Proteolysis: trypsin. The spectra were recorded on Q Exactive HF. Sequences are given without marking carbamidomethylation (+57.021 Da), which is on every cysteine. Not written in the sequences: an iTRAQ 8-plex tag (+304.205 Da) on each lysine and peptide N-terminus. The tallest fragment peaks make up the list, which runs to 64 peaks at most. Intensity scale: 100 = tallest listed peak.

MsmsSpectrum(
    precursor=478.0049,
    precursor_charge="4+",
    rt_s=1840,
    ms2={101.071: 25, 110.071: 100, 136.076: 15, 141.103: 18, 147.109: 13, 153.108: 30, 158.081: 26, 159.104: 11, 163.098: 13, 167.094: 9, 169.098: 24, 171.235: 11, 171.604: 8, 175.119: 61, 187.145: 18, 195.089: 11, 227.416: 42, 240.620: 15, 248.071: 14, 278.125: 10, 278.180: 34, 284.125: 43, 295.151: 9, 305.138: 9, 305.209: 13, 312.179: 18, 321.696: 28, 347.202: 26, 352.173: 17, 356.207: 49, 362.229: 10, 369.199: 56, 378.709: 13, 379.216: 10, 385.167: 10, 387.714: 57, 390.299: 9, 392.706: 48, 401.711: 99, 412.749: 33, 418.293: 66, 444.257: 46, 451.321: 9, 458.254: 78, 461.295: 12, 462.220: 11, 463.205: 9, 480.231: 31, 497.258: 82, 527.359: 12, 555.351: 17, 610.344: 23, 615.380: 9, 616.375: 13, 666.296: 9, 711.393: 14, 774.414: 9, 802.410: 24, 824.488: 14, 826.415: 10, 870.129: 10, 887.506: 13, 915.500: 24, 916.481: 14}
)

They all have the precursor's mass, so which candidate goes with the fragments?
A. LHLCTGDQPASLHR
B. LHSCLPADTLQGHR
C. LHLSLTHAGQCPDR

It's B: LHSCLPADTLQGHR. Matched b and y ions stand at 5 for A, 15 for B and 4 for C.

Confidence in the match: high, 99%
Fragment matches:
ion	m/z
imm(Q)	101.071
imm(H)	110.071
int PA-CO	141.103
int PA	169.098
y1	175.119
y4-NH3^2+	240.620
int SC	248.071
b2^2+	278.180
int PAD	284.125
y2-NH3	295.151
y2	312.179
b3^2+	321.696
y3-NH3	352.173
y3	369.199
a1	390.299
b4-H2O^2+	392.706
b4^2+	401.711
b1	418.293
b5^2+	458.254
y4-NH3	480.231
y4	497.258
a2	527.359
b2	555.351
y5	610.344
y6	711.393
b4	802.410
y7	826.415
a5	887.506
b5	915.500